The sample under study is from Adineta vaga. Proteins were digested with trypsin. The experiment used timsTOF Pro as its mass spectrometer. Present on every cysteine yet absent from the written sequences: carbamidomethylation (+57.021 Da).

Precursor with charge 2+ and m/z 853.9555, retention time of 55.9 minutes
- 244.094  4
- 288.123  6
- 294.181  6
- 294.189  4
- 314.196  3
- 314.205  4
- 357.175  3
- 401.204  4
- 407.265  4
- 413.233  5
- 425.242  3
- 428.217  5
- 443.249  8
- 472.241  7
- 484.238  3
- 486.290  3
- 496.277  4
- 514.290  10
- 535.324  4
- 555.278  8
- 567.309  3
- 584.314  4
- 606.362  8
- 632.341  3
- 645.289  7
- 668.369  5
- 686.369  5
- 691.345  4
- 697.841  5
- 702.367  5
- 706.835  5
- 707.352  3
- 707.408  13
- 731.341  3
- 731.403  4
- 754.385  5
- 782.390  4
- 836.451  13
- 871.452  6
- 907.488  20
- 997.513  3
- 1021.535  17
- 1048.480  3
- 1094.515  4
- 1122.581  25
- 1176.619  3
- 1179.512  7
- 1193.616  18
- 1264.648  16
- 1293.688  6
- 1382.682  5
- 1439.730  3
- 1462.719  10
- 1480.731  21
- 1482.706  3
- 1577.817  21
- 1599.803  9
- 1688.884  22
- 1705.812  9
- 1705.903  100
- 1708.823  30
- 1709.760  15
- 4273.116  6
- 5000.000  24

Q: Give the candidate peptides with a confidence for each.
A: LISEAATNAETAQIFK
Estimated probability: 0.99

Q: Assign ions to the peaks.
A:
y2: 294.18
b3: 314.21
int. ISEA: 401.20
y3: 407.27
b4-H2O: 425.24
b4: 443.25
a5: 486.29
b5-H2O: 496.28
b5: 514.29
y4: 535.32
b6-H2O: 567.31
y5: 606.36
b7: 686.37
y6: 707.41
y7: 836.45
b9: 871.45
y8: 907.49
y9: 1021.54
y10: 1122.58
y11: 1193.62
y12: 1264.65
y14-H2O: 1462.72
y14: 1480.73